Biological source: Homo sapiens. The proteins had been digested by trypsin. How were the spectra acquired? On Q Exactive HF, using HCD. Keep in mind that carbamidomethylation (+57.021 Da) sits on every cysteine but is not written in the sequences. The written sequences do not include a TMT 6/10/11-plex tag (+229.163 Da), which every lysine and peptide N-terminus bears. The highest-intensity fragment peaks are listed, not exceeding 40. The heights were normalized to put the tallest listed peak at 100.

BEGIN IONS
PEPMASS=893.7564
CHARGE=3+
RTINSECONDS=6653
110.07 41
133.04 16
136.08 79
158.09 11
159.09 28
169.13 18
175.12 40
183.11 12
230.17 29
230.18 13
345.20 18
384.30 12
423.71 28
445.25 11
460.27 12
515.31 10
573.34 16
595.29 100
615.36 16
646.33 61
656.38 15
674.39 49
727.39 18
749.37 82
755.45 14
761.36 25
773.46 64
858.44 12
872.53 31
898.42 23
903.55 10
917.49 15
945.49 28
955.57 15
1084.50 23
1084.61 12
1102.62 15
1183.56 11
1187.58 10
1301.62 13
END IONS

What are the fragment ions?
175.12 = y1 | 460.27 = y3 | 646.33 = y5 | 761.36 = y6 | 898.42 = y7 | 1084.50 = y8 | 1183.56 = y9 | 595.29 = b3 | 749.37 = b5 | 945.49 = b7 | 158.09 = y1-NH3 | 917.49 = a7 | 110.07 = H immonium | 133.04 = C(cam) immonium | 136.08 = Y immonium | 159.09 = W immonium | 230.17 = intact tag

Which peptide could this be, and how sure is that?
YSDPGPVYDCLVWHDGEVWR
Chance of being right: 99%

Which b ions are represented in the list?
b3, b5 and b7.

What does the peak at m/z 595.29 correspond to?
The m/z 595.29 peak is b3, meaning the first 3 residues (YSD), charge 1+.